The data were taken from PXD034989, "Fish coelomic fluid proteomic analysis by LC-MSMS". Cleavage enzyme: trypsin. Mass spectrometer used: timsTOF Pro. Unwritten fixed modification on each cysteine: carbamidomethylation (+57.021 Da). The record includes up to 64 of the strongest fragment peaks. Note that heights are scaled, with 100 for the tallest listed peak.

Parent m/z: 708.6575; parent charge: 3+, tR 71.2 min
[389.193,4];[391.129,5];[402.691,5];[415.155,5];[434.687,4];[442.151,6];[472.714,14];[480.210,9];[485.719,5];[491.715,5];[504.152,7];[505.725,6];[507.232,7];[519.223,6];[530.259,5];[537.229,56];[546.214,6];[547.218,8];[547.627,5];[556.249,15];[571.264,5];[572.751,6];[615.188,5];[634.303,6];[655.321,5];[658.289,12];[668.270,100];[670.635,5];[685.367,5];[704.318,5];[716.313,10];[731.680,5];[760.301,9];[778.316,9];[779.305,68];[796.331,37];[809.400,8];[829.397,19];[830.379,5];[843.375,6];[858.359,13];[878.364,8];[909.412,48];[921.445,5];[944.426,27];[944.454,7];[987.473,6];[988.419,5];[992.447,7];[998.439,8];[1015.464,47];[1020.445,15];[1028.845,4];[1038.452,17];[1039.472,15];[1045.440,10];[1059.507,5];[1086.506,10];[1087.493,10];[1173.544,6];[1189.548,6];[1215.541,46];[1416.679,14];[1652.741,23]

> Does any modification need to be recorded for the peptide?
No, nothing to report.

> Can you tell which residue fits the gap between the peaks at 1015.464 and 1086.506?
The separation is 71.042, consistent with alanine (A) at residue mass 71.037.

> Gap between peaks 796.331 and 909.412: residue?
The difference is 113.081, which corresponds to leucine or isoleucine (L/I), residue mass 113.084.

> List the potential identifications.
{"NYMHIGIDAAELQMGDSMK": 0.99}

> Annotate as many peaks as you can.
391.129 [internal MGDS], 472.714 [b(8)²⁺], 480.210 [y(4)], 519.223 [y(5)-H2O], 537.229 [y(5)], 546.214 [b(4)], 668.270 [y(6)], 670.635 [y(18)³⁺], 716.313 [b(6)], 778.316 [y(7)-H2O], 779.305 [y(7)-NH3], 796.331 [y(7)], 829.397 [b(7)], 909.412 [y(8)], 944.426 [b(8)], 987.473 [a(9)], 998.439 [b(9)-NH3], 1015.464 [b(9)], 1020.445 [y(9)-H2O], 1038.452 [y(9)], 1086.506 [b(10)], 1215.541 [b(11)]